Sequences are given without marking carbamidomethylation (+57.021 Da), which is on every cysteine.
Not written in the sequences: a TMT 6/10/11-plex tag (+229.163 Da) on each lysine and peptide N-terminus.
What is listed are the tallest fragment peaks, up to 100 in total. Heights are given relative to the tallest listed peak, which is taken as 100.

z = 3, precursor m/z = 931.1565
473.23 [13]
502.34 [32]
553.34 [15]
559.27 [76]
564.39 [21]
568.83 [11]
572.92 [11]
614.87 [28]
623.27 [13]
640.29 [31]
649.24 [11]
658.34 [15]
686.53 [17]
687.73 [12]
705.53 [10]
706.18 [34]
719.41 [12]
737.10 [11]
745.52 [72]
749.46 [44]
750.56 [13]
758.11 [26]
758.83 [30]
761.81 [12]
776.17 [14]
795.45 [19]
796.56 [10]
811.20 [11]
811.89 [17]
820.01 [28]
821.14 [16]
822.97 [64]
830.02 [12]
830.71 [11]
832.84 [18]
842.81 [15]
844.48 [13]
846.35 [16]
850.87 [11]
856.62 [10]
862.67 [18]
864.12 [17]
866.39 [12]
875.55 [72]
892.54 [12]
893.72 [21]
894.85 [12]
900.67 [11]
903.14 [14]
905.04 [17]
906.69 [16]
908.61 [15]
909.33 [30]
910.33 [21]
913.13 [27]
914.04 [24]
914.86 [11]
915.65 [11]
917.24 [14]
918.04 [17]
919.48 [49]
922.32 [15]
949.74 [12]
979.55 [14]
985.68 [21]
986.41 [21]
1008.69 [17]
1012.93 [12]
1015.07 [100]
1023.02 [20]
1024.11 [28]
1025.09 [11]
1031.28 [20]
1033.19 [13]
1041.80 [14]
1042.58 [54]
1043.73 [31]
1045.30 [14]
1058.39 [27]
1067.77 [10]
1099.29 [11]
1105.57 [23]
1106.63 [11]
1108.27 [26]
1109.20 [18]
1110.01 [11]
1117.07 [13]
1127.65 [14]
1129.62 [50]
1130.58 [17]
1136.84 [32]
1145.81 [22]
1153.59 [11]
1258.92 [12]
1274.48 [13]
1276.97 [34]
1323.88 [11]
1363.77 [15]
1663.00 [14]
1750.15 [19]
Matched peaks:
  502.34 y4+
  559.27 y5+
  658.34 y6+
  745.52 y7+
  844.48 y8+
  1042.58 y10+
  1129.62 y11+
  1363.77 y13+
  1127.65 b8+
  758.83 b12++
  1663.00 b13+
  875.55 b14++
  1024.11 b17++
  1067.77 b18++
  1117.07 b19++
  1145.81 b20++
  749.46 b12-H2O++
  822.97 b13-H2O++
  1015.07 b17-H2O++
  1108.27 b19-H2O++
  1136.84 b20-H2O++
  1043.73 y10+ isotope
  1130.58 y11+ isotope
Candidate sequences:
1. QPLTNCALTSLSFSPTVSVGPTER [firm, 98%]
Modifications: only the fixed ones | Calculated monoisotopic mass: 2790.4425 Da | Error: +1.9 ppm | Bonds covered: 10 of 23 | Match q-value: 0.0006 | Source protein: Dynein intermediate chain 2 (PAPYR_2224, A0ABQ8UPV8) | Observed mass: 2790.448 Da | Order not fixed by the main ion series: Q1-L8, T9-L11, P15-T16, P21-R24

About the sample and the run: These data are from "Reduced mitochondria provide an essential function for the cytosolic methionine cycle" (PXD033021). Sample source (organism): Paratrimastix pyriformis. Sample conditions: material: cells; tmt channels: differential centrifugation subcellular fractions (LOPIT). The sample was digested using trypsin. How were the spectra acquired? On Orbitrap Fusion, using CID. The fragment scans are low resolution (about ±0.5 m/z).